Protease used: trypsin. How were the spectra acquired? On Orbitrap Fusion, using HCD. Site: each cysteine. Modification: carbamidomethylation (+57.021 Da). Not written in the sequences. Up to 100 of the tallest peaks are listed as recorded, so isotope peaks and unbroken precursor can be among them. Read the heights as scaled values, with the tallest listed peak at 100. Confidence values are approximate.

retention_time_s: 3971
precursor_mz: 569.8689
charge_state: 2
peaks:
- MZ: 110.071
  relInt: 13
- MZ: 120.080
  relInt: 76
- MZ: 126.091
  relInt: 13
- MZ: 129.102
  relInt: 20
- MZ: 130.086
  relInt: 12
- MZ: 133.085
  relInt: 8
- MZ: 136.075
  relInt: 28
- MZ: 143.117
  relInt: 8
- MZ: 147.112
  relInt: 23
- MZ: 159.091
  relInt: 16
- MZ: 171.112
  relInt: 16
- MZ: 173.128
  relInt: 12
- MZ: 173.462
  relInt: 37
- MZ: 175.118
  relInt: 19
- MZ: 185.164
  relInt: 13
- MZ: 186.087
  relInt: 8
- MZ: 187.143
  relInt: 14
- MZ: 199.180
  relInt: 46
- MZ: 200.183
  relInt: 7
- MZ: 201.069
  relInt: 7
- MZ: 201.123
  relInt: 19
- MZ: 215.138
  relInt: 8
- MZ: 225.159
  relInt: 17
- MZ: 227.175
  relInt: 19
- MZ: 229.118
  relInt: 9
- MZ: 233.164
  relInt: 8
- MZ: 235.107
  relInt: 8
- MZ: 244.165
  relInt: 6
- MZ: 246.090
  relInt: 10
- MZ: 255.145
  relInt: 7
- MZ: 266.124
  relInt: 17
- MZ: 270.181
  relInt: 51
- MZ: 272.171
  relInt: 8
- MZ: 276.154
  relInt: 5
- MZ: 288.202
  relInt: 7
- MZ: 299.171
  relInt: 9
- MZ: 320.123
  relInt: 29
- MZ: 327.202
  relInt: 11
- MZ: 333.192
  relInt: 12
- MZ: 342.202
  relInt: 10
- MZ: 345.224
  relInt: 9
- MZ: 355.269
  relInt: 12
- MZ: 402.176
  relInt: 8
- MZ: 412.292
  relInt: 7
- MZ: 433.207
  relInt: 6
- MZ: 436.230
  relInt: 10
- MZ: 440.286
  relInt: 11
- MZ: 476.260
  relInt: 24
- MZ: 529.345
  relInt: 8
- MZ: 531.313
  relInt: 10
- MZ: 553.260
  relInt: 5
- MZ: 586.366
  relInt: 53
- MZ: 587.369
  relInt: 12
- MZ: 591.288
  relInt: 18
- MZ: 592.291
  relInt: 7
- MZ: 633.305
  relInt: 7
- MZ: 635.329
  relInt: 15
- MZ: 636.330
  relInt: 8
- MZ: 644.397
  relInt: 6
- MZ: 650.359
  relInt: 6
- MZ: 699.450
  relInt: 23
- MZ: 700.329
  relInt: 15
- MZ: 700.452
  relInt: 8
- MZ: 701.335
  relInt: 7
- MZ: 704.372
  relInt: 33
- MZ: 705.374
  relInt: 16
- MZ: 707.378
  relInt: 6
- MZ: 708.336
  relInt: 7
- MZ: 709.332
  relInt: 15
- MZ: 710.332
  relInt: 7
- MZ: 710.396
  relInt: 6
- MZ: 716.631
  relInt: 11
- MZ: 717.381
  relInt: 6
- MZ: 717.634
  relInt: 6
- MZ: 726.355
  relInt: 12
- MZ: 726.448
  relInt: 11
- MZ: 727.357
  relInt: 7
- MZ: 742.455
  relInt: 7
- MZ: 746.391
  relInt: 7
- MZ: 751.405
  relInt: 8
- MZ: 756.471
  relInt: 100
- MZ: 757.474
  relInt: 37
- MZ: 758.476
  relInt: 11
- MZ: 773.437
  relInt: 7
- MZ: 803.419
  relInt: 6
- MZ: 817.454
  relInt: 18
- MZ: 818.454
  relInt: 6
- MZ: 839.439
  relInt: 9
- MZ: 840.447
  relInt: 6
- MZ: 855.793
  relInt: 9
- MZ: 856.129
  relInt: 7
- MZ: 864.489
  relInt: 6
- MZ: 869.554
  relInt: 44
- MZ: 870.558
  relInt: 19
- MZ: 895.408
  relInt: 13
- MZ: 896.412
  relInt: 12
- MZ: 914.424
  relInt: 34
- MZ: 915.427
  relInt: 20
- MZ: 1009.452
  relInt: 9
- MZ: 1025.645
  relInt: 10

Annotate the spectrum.
175.12: y(1) +R
288.20: y(2) +I
345.22: y(3) +G
529.35: y(5) +AI
586.37: y(6) +G
699.45: y(7) +L
756.47: y(8) +G
869.55: y(9) +I
1025.65: y(11) +GV
171.11: b(2) +LG
270.18: b(3) +V
440.29: b(5) +IG
143.12: a(2)
412.29: a(5)
299.17: int(GLGA)
327.20: int(GVIG)
587.37: y(6) M+1
700.45: y(7) M+1
757.47: y(8) M+1
758.48: y(8) M+2
870.56: y(9) M+1

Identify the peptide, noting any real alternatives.
LGVIGLGAIGIR [99%]

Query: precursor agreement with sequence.
The computed m/z is 569.8690; the error is therefore -0.1 ppm.

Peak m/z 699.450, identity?
m/z 699.450: y(7), the last 7 residues (LGAIGIR), charge 1+.